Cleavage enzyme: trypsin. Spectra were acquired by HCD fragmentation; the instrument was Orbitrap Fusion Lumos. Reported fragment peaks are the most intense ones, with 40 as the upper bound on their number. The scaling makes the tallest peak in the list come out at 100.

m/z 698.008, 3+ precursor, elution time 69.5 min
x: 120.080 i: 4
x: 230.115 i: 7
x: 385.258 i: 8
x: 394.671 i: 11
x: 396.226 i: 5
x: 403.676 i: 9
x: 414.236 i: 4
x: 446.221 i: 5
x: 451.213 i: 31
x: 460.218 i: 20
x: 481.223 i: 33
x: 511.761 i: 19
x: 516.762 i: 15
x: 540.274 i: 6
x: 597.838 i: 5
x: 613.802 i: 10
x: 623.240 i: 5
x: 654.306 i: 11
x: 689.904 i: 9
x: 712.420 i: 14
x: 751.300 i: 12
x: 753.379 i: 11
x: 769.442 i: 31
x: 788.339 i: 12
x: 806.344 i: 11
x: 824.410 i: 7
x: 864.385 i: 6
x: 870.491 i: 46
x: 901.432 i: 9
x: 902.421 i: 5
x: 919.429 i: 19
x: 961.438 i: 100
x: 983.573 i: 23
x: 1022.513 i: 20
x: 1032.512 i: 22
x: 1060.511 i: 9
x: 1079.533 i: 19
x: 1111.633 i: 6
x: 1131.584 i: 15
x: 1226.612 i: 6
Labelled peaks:
| m/z | ion |
|---|---|
| 961.438 | y7 |
| 481.223 | y7++ |
| 451.213 | b8-H2O++ |
| 1032.512 | b9 |
| 460.218 | b8++ |
| 919.429 | b8 |
| 516.762 | b9++ |
| 1131.584 | b10 |
| 751.300 | y5 |
| 788.339 | b7-H2O |
| 394.671 | b7-H2O++ |
| 806.344 | b7 |
| 1060.511 | y8 |
| 403.676 | b7++ |
| 864.385 | y6 |
| 623.240 | y4 |
Proposed sequence: HSHDELSILVPLQQC[Carbamidomethyl]C[Carbamidomethyl]R, probability 90%
Formula: C87H142N28O28S2; Monoisotopic mass: 2090.9990 Da; Matched intensity: 53%; Cleavages seen: 7 of 16; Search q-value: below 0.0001; Precursor neutral mass: 2091.002 Da; Residues whose order the peaks leave open: H1-S7, Q14-R17
Probable co-eluting peptide: LATQLTGPVMPIR, charge 2, m/z 698.90; its peaks: y3 385.258, b4 414.236, y6 712.420, y7 769.442, y8 870.491, y9 983.573, y10 1111.633